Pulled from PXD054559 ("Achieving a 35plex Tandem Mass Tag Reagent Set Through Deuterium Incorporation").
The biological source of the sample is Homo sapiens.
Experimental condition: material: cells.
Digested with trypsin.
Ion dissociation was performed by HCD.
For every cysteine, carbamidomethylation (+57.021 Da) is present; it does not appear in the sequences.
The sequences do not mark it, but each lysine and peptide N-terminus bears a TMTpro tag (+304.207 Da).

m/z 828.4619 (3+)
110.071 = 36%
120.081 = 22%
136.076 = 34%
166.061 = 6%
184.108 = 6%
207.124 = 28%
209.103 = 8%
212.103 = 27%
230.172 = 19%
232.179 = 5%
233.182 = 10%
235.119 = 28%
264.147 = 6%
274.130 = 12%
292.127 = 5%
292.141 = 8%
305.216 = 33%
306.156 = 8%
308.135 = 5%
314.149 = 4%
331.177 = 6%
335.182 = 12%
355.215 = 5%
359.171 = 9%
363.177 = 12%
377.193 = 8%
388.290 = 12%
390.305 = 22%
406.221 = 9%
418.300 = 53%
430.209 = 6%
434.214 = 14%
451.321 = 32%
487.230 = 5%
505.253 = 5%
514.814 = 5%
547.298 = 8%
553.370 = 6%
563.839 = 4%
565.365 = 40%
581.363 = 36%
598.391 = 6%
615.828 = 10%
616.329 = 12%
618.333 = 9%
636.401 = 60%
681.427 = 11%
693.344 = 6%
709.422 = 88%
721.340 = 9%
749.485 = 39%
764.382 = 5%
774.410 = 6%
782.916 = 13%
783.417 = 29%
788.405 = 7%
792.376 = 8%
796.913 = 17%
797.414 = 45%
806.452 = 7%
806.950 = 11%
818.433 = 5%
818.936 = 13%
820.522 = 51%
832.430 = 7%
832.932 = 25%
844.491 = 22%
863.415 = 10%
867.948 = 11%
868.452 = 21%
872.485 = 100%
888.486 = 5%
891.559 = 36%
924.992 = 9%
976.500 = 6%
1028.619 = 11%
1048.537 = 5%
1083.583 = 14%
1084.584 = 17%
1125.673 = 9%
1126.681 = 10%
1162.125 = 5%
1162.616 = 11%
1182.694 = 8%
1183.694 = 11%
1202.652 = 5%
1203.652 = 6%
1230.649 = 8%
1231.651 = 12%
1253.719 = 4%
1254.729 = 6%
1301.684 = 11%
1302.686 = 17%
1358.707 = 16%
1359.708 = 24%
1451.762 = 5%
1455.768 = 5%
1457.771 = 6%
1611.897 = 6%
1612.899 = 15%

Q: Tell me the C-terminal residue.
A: Lysine (K).

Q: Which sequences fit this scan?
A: LYQYPNFAGPHAALANK [confident]

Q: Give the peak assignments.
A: [(110.071, "immonium H"), (120.081, "immonium F"), (136.076, "immonium Y"), (184.108, "internal PN-CO"), (207.124, "internal PH-CO"), (209.103, "internal HA"), (212.103, "internal PN"), (235.119, "internal PH"), (292.127, "internal YQ"), (292.141, "internal GPH"), (305.216, "whole tag"), (306.156, "internal PHA"), (359.171, "internal PNF"), (363.177, "internal AGPH"), (377.193, "internal PHAA"), (390.305, "a1"), (418.300, "b1"), (430.209, "internal PNFA"), (451.321, "y1"), (487.230, "internal PNFAG"), (514.814, "y7²⁺"), (553.370, "a2"), (565.365, "y2"), (581.363, "b2"), (636.401, "y3"), (681.427, "a3"), (709.422, "b3"), (749.485, "y4"), (788.405, "b11-NH3²⁺"), (796.913, "b11²⁺"), (806.452, "y13²⁺"), (806.950, "y13²⁺ M+1"), (820.522, "y5"), (832.430, "b12²⁺"), (844.491, "a4"), (867.948, "b13²⁺"), (868.452, "b13²⁺ M+1"), (872.485, "b4"), (891.559, "y6"), (1028.619, "y7"), (1083.583, "b6"), (1084.584, "b6 M+1"), (1125.673, "y8"), (1126.681, "y8 M+1"), (1182.694, "y9"), (1183.694, "y9 M+1"), (1202.652, "a7"), (1203.652, "a7 M+1"), (1230.649, "b7"), (1231.651, "b7 M+1"), (1253.719, "y10"), (1254.729, "y10 M+1"), (1301.684, "b8"), (1302.686, "b8 M+1"), (1358.707, "b9"), (1359.708, "b9 M+1"), (1455.768, "b10"), (1611.897, "y13")]

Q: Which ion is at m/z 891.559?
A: Ion y6 is the peak at m/z 891.559: the last 6 residues (AALANK), charge 1+.

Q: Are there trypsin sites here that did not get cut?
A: There are none.

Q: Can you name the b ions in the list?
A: b1, b2, b3, b4, b6, b7, b8, b9, b10, b11, b12 and b13.

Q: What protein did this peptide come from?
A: Eukaryotic translation initiation factor 2A (EIF2A, Q9BY44), residues 200 to 216.